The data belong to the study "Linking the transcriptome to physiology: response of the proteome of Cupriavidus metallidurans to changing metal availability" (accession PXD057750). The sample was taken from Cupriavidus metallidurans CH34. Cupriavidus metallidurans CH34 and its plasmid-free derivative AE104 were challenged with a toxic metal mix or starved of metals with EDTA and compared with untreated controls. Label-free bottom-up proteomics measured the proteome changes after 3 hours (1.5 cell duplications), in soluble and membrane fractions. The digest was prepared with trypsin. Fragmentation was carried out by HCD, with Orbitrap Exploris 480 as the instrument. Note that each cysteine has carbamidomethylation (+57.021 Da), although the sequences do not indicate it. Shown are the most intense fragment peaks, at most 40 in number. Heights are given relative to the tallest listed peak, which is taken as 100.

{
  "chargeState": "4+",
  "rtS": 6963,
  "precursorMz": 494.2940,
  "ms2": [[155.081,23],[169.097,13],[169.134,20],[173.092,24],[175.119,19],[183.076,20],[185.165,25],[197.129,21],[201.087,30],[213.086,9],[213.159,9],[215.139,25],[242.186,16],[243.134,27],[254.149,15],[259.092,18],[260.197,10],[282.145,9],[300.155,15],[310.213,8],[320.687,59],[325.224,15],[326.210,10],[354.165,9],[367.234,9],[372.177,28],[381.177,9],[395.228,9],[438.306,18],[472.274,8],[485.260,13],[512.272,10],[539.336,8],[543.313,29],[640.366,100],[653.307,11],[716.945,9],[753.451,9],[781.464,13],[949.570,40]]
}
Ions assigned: no assignments
Leading candidate: unknown
Precursor neutral mass: 1973.147 Da